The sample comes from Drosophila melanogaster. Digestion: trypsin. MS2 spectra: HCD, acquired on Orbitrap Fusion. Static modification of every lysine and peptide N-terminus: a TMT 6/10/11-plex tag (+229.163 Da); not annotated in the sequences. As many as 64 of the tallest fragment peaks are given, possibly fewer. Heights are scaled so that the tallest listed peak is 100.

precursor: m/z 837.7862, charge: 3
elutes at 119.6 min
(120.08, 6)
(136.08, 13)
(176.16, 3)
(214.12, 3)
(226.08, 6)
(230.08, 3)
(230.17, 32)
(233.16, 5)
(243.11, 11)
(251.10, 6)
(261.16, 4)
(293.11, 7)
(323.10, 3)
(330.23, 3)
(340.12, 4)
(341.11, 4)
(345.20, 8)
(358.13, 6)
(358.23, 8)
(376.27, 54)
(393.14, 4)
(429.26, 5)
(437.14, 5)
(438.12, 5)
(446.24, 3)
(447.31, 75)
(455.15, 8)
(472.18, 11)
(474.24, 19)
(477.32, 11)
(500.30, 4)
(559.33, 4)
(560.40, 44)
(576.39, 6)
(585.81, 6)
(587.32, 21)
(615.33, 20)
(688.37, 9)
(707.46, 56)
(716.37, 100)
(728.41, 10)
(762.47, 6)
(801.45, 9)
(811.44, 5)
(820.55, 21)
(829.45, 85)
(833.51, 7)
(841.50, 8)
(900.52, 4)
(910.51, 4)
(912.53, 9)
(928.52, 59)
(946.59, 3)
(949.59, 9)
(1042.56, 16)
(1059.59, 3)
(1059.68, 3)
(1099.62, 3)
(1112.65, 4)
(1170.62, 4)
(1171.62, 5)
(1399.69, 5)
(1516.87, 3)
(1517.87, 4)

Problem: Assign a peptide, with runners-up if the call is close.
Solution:
1. DEIEIVNQNDYEIFLAK (near certain)

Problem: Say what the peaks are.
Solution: 376.27 is y1; 447.31 is y2; 560.40 is y3; 707.46 is y4; 820.55 is y5; 949.59 is y6; 1112.65 is y7; 345.20 is b1; 474.24 is b2; 587.32 is b3; 716.37 is b4; 829.45 is b5; 928.52 is b6; 1042.56 is b7; 1170.62 is b8; 1399.69 is b10; 811.44 is b5-18; 910.51 is b6-18; 446.24 is a2; 559.33 is a3; 688.37 is a4; 801.45 is a5; 900.52 is a6; 214.12 is int. VN; 230.08 is int. ND; 233.16 is int. IF-28; 243.11 is int. NQ; 261.16 is int. IF; 293.11 is int. YE; 358.13 is int. QND; 393.14 is int. NDY; 472.18 is int. NQND; 120.08 is F immonium; 136.08 is Y immonium; 230.17 is tag ion; 1171.62 is b8 isotope
Probably mixed in: QAADIIAWVTK (2+, m/z 837.50): 429.26 is b2; 477.32 is y2; 500.30 is b3; 576.39 is y3; 615.33 is b4; 728.41 is b5; 762.47 is y4; 833.51 is y5; 841.50 is b6; 912.53 is b7; 946.59 is y6; 1059.68 is y7